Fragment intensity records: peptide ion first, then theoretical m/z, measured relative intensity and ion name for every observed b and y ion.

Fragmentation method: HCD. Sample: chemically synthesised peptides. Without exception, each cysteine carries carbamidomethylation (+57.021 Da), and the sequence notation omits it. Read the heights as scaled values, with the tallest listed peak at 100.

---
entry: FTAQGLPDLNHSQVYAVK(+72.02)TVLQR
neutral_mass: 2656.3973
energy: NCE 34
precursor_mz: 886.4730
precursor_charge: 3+
mz: [175.119, 249.123, 303.178, 320.160, 408.751, 416.262, 448.219, 458.285, 505.241, 515.330, 616.378, 618.325, 800.944, 816.494, 857.965, 914.507, 915.562, 972.021, 986.599, 1020.547, 1077.089, 1105.600, 1149.663, 1169.629, 1194.590, 1205.148, 1248.731, 1255.672, 1281.622, 1376.790, 1463.822, 1508.749, 1600.881, 1714.923, 1828.008]
intensity: [27, 42, 10, 4, 3, 20, 5, 1, 8, 15, 38, 6, 14, 52, 8, 10, 36, 3, 53, 100, 10, 31, 87, 2, 4, 10, 37, 2, 2, 33, 63, 2, 20, 8, 2]
ann: ["y1", "b2", "y2", "b3", "y6++", "y3", "b4", "y7++", "b5", "y4", "y5", "b6", "y13++", "y6", "y14++", "y15++", "y7", "y16++", "y8", "y17++", "y18++", "y19++", "y9", "y20++", "b11", "y21++", "y10", "y22++", "b12", "y11", "y12", "b14", "y13", "y14", "y15"]

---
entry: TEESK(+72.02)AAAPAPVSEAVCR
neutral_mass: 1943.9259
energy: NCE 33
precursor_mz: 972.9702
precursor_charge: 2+
mz: [175.119, 231.098, 360.140, 447.172, 494.748, 647.288, 718.325, 789.362, 860.400]
intensity: [100, 74, 54, 14, 11, 18, 22, 19, 20]
ann: ["y1", "b2", "b3", "b4", "y9++", "b5", "b6", "b7", "b8"]

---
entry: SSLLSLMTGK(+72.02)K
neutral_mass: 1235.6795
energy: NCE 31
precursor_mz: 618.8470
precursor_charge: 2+
mz: [147.113, 175.071, 288.155, 318.673, 347.229, 401.239, 404.250, 475.273, 488.271, 505.298, 575.331, 636.339, 732.396, 749.423, 833.444, 836.455, 949.539, 1062.623, 1090.581, 1149.655]
intensity: [15, 20, 53, 1, 14, 9, 26, 1, 9, 44, 2, 41, 1, 33, 1, 100, 41, 6, 1, 1]
ann: ["y1", "b2", "b3", "y5++", "y2", "b4", "y3", "y8++", "b5", "y4", "y10++", "y5", "b7", "y6", "b8", "y7", "y8", "y9", "b10", "y10"]

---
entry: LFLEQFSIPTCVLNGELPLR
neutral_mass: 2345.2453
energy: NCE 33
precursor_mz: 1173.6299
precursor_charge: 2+
mz: [175.119, 261.160, 374.244, 385.256, 498.340, 503.286, 798.447, 911.531, 1271.678, 1368.730, 1481.814, 1568.846, 1715.915]
intensity: [3, 12, 3, 7, 7, 6, 4, 5, 3, 100, 8, 14, 7]
ann: ["y1", "b2", "b3", "y3", "y4", "b4", "y7", "y8", "y11", "y12", "y13", "y14", "y15"]

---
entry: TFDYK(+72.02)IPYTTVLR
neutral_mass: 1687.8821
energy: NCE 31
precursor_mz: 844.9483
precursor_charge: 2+
mz: [175.119, 249.123, 288.203, 364.150, 376.719, 387.271, 425.245, 481.787, 488.319, 527.214, 589.367, 601.292, 727.330, 752.430, 794.424, 840.414, 849.483, 962.567, 1162.683, 1325.746, 1440.773, 1587.842]
intensity: [6, 11, 2, 36, 1, 1, 1, 1, 2, 5, 3, 1, 7, 2, 1, 2, 100, 27, 13, 4, 7, 1]
ann: ["y1", "b2", "y2", "b3", "y6++", "y3", "y7++", "y8++", "y4", "b4", "y5", "b9++", "b5", "y6", "y12++", "b6", "y7", "y8", "y9", "y10", "y11", "y12"]

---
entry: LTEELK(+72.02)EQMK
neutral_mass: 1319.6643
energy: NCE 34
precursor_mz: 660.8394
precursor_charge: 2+
mz: [147.113, 215.139, 278.153, 344.182, 368.189, 406.212, 473.224, 535.254, 735.371, 848.455, 977.497, 1106.540, 1207.588]
intensity: [62, 58, 26, 7, 8, 29, 17, 74, 87, 77, 73, 100, 50]
ann: ["y1", "b2", "y2", "b3", "y5++", "y3", "b4", "y4", "y5", "y6", "y7", "y8", "y9"]

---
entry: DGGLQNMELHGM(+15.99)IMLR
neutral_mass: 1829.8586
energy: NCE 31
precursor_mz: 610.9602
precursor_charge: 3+
mz: [173.056, 175.119, 230.077, 288.203, 340.185, 343.161, 437.225, 471.220, 493.767, 558.289, 576.759, 585.263, 623.809, 679.363, 680.830, 716.303, 744.860, 772.339, 801.402, 829.912, 858.423, 873.443, 986.527, 1095.489, 1115.570, 1246.610]
intensity: [49, 56, 100, 8, 1, 20, 41, 7, 30, 10, 3, 3, 17, 15, 31, 13, 18, 3, 21, 7, 2, 32, 12, 1, 3, 2]
ann: ["b2", "y1", "b3", "y2", "y5++", "b4", "y7++", "b5", "y8++", "y9++", "b11++", "b6", "y10++", "y5", "y11++", "b7", "y12++", "b14++", "y13++", "y14++", "y15++", "y7", "y8", "b10", "y9", "y10"]

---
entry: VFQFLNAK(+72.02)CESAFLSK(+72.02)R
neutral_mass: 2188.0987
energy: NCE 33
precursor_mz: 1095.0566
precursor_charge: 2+
mz: [175.119, 247.144, 375.203, 375.235, 462.267, 522.271, 575.351, 722.420, 793.457, 880.489, 1009.531]
intensity: [34, 36, 100, 18, 52, 20, 34, 33, 23, 43, 38]
ann: ["y1", "b2", "b3", "y2", "y3", "b4", "y4", "y5", "y6", "y7", "y8"]

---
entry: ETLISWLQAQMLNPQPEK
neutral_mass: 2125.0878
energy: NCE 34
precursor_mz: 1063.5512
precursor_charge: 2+
mz: [147.113, 231.098, 276.155, 344.182, 373.208, 457.266, 544.298, 598.320, 712.362, 825.446, 956.487, 1084.546, 1155.583, 1283.641, 1396.725, 1582.805, 1669.837]
intensity: [27, 26, 8, 30, 100, 7, 8, 90, 55, 15, 18, 22, 41, 29, 30, 17, 20]
ann: ["y1", "b2", "y2", "b3", "y3", "b4", "b5", "y5", "y6", "y7", "y8", "y9", "y10", "y11", "y12", "y13", "y14"]